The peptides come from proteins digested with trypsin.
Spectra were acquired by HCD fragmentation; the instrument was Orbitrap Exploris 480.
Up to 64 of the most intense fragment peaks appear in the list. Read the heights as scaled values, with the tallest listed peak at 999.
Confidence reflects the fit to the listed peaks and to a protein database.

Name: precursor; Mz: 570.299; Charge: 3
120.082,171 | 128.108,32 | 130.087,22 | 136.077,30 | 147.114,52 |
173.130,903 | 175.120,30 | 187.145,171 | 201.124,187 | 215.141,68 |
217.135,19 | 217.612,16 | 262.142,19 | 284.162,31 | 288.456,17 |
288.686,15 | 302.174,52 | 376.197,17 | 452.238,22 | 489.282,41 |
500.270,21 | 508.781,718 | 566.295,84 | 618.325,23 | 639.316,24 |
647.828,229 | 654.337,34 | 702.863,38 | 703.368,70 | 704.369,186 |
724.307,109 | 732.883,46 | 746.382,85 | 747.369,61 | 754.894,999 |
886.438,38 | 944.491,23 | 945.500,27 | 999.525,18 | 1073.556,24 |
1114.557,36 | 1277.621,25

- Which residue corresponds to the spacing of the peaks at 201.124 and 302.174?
  The distance between the peaks is 101.050, which fits the residue mass of threonine (T), 101.048.

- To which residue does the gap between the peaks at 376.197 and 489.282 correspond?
  Subtraction gives 113.085, which matches the residue mass of leucine or isoleucine (L/I) (113.084).

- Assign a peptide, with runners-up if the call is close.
  SITLYDIREELNSR
Match probability: 99%
Other contenders: none

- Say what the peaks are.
  y1: 175.120
y3: 376.197
y4: 489.282
y5: 618.325
y6: 747.369
y7 2+: 452.238
y8 2+: 508.781
y9 2+: 566.295
y10 2+: 647.828
y11 2+: 704.369
y12 2+: 754.894
b2: 201.124
b3: 302.174
y7-NH3: 886.438
y8-NH3: 999.525
y8-NH3 2+: 500.270
y9-NH3: 1114.557
y10-NH3: 1277.621
y10-NH3 2+: 639.316
y12-NH3 2+: 746.382
b3-H2O: 284.162
a2: 173.130
int(IT-CO): 187.145
int(IT): 215.141
imm. Y: 136.077

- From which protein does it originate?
  Transcription elongation factor SPT6 (LOC113502227, A0A7E5WFP0), residues 1118 to 1131.

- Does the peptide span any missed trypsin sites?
  Missed cleavage count: 1; located after R8.

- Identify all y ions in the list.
  y1, y3, y4, y5, y6, y7, y8, y9, y10, y11 and y12.